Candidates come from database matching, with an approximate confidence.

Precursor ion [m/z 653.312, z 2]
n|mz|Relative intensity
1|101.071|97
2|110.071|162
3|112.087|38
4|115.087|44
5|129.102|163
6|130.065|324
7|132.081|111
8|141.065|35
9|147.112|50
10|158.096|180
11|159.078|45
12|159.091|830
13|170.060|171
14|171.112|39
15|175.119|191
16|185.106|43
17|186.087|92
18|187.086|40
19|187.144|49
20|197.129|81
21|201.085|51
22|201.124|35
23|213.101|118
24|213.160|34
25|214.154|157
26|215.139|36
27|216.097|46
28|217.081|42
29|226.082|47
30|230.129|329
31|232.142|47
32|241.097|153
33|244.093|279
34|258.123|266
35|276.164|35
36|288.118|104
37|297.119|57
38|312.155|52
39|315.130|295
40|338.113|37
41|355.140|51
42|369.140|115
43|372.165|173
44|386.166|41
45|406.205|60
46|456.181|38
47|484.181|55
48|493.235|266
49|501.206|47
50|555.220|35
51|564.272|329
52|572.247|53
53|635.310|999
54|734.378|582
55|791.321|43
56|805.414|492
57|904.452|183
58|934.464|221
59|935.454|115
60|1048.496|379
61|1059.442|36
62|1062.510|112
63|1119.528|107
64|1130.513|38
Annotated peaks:
  175.119 y1+
  406.205 y4+
  493.235 y5+
  564.272 y6+
  635.310 y7+
  734.378 y8+
  805.414 y9+
  934.464 y10+
  1048.496 y11+
  1119.528 y12+
  258.123 b2+
  372.165 b3+
  501.206 b4+
  572.247 b5+
  355.140 b3-NH3+
  484.181 b4-NH3+
  555.220 b5-NH3+
  230.129 a2+
  171.112 int(AV)
  186.087 int(AN)
  201.085 int(EA)
  216.097 int(ASG)
  226.082 int(NE-H2O)
  244.093 int(NE)
  297.119 int(ANE-H2O)
  315.130 int(ANE)
  386.166 int(ANEA)
  112.087 imm(R-NH3)
  159.091 imm(W)
Likeliest peptide: WANEAVAASGSSR
Match confidence: 99%
PTMs: none
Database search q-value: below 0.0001
Protein match: Calponin-homology (CH) domain-containing protein (PANT1444_LOCUS3009, A0A7S0HBS6)
Protein positions: 7-19
Residues whose order the peaks leave open: G10-S12

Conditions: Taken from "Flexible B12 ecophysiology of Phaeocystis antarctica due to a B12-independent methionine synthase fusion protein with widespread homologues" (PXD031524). organism=Phaeocystis antarctica. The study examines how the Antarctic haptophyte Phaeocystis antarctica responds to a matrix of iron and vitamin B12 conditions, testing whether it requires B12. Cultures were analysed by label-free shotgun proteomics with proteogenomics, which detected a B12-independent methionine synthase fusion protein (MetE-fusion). Digestion was done with trypsin. Spectra from Q Exactive.